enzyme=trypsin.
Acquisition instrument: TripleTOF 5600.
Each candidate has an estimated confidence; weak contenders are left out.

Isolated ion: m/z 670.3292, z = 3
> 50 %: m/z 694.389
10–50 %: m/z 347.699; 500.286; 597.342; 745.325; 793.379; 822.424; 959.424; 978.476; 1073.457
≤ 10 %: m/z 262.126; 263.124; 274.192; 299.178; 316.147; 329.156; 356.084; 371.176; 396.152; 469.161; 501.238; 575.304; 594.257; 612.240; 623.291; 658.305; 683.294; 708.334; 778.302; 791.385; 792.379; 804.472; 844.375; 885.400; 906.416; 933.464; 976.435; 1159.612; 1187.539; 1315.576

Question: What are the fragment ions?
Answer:
m/z 274.19: y2
m/z 500.29: y4
m/z 597.34: y5
m/z 299.18: y5^2
m/z 694.39: y6
m/z 347.70: y6^2
m/z 501.24: b4
m/z 745.33: b6
m/z 844.38: b7
m/z 959.42: b8
m/z 1073.46: b9
m/z 594.26: b10^2
m/z 1315.58: b11

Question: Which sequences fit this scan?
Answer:
1. YLHSEDVDNNQPPPEVR [99%]